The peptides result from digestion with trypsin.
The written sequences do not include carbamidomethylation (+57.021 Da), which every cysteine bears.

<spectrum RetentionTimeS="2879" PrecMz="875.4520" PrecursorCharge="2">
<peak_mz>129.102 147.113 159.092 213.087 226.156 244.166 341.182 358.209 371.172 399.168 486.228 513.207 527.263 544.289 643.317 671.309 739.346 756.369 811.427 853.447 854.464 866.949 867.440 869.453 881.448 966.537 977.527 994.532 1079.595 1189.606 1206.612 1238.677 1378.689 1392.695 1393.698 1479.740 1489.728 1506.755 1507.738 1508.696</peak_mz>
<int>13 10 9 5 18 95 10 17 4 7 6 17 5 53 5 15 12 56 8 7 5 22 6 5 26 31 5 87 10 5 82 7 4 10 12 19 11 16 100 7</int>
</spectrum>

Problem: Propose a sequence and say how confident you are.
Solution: ERAENAPIIPDWNPK (prob. 0.98)

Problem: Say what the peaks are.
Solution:
129.102  y1-H2O
147.113  y1
159.092  imm. W
213.087  int(PD)
226.156  y2-H2O
244.166  y2
341.182  y3-NH3
358.209  y3
399.168  int(PDW)
486.228  b4
513.207  int(PDWN)
527.263  y4-NH3
544.289  y4
643.317  a6
671.309  b6
739.346  y6-NH3
756.369  y6
869.453  y7
881.448  b8
966.537  a9
994.532  b9
1079.595  y9
1206.612  b11
1392.695  b12
1393.698  b12 13C

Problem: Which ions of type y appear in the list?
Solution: y1, y2, y3, y4, y6, y7 and y9.

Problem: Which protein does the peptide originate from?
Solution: Uncharacterized protein (SMACR_01839, A0A8S9A0M4), residues 202 to 216.